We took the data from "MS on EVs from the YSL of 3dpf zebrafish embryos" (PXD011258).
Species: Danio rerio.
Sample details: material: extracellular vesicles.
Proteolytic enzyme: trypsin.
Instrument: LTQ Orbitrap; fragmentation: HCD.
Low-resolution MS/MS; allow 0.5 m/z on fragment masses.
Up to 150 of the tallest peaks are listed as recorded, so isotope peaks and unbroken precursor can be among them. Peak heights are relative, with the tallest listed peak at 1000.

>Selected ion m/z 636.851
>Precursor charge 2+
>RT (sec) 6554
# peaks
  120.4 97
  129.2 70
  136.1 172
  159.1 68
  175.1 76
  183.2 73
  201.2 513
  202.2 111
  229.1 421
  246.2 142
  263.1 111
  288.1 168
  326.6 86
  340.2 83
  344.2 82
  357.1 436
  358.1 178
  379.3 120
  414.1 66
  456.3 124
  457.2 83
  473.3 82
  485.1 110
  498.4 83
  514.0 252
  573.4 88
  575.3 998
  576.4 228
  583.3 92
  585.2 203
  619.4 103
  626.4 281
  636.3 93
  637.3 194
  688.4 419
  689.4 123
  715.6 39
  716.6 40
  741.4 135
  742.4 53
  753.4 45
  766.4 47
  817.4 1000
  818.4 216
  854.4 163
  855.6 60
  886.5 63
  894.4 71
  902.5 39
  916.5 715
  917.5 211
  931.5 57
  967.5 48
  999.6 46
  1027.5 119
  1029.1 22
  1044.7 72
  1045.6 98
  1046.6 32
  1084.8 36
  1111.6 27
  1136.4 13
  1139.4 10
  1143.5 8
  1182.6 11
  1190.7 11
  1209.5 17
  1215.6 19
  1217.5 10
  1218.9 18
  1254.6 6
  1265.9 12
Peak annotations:
175.1 → y1+
201.2 → a2+
229.1 → b2+
288.1 → y5++
340.2 → b3-NH3+
357.1 → b3+
379.3 → y3+
456.3 → b4+
514.0 → y9-H2O++
575.3 → y5+
576.4 → y5+ M+1
585.2 → b5+
688.4 → y6+
689.4 → y6+ M+1
817.4 → y7+
818.4 → y7+ M+1
894.4 → b8+
916.5 → y8+
917.5 → y8+ M+1
1027.5 → y9-NH3+
1044.7 → y9+
Leading candidate: DLQVEIPVFGR 99%
Calculated mass: 1271.6874 Da
Backbone bonds with an ion: 7 of 10
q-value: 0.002
From protein: Titin isoform X1 (ttn.1, A0AC58GHJ4)
Position in protein: 17590-17600
Neutral mass: 1271.687 Da
Residues the ladder does not order: D1-L2, P7-V8, F9-G10